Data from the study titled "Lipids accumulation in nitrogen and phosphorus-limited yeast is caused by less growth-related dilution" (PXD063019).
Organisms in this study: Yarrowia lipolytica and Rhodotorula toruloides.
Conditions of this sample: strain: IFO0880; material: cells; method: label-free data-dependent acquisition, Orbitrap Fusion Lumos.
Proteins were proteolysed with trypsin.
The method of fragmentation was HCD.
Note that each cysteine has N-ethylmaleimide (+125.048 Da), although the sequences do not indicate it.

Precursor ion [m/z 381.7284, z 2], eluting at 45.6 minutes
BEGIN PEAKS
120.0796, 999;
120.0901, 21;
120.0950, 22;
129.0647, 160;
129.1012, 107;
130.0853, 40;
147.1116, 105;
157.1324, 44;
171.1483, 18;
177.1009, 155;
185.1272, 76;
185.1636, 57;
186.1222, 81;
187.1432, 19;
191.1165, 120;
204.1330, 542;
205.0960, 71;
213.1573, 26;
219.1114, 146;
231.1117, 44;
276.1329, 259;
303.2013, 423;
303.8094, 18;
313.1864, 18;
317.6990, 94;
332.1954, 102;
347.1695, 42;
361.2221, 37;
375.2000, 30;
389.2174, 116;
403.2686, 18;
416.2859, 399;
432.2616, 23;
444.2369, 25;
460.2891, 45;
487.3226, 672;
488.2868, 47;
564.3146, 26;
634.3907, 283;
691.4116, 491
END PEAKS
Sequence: AGFALVGK (confidence 99%)
Mods: none
Calculated mass: 761.4436 Da
Bonds covered: 7 of 7
Precursor neutral mass: 761.442 Da
Residues the ladder does not order: none
Ions assigned: 120.08 imm F | 129.06 b_2 | 129.10 y_1-H2O | 130.09 y_1-NH3 | 147.11 y_1 | 157.13 int. AL-CO | 177.10 int. GF-CO | 185.13 int. AL | 185.16 int. LV-CO | 186.12 y_2-H2O | 191.12 int. FA-CO | 204.13 y_2 | 205.10 int. GF | 213.16 int. LV | 219.11 int. FA | 276.13 b_3 | 303.20 y_3 | 317.70 y_6 2+ | 332.20 int. FAL | 347.17 b_4 | 389.22 int. GFAL | 416.29 y_4 | 487.32 y_5 | 634.39 y_6 | 691.41 y_7